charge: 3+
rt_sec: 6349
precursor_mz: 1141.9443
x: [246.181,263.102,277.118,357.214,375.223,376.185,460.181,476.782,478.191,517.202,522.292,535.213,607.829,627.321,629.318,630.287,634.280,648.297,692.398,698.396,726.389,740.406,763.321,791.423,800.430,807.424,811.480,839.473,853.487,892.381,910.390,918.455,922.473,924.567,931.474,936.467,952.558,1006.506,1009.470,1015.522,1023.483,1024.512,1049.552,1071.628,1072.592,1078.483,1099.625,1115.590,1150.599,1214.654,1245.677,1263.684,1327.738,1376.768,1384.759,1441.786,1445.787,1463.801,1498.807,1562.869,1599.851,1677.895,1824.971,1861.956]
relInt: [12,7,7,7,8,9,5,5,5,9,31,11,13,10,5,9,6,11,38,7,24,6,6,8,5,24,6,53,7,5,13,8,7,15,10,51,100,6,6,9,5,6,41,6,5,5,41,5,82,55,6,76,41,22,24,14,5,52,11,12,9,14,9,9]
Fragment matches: y_2 (246.181) | FD internal (263.102) | FE internal (277.118) | y_3-H2O (357.214) | y_3 (375.223) | IFD internal (376.185) | b_9^2+ (476.782) | y_4 (522.292) | b_11^2+ (607.829) | b_6 (627.321) | y_6 (692.398) | a_7 (698.396) | b_7 (726.389) | b_16-H2O^2+ (791.423) | b_16^2+ (800.430) | y_7 (807.424) | a_8 (811.480) | b_8 (839.473) | y_8-H2O (918.455) | b_18-H2O^2+ (922.473) | a_9 (924.567) | b_18^2+ (931.474) | y_8 (936.467) | b_9 (952.558) | b_20-H2O^2+ (1015.522) | y_9 (1049.552) | a_10 (1071.628) | b_10 (1099.625) | y_10 (1150.599) | b_11 (1214.654) | y_11-H2O (1245.677) | y_11 (1263.684) | b_12 (1327.738) | y_12 (1376.768) | b_13 (1384.759) | b_14 (1441.786) | y_13-H2O (1445.787) | y_13 (1463.801) | b_15 (1498.807) | y_14 (1562.869) | b_16 (1599.851) | y_15 (1677.895) | y_16 (1824.971) | b_18 (1861.956)
First choice: VGAERNVLIFDLGGGTFDVSILTIEDGIFEVK
Confidence in the match: 0.99
Could also be: -
Modified residues: none
Molecular formula: C156H247N37O49
Monoisotopic mass: 3422.7973 Da
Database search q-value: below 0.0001
Organism: Mus musculus
Order not fixed by the main ion series: V1-N6, G27-I28, V31-K32

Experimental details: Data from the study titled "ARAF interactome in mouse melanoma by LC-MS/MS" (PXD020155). organism=Mus musculus. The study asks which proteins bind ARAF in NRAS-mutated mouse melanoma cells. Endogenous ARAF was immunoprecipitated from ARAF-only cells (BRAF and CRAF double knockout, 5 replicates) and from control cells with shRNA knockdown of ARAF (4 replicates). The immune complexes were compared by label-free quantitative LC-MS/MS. Sample details: strain: NRAS-mutated mouse melanoma cells; material: cultured melanoma cells; medium: HAM F-12 with 10% fetal bovine serum; extract: anti-ARAF immunoprecipitation, on-bead tryptic digest. The sample was digested using trypsin. MS2 spectra: HCD, acquired on Q Exactive HF-X.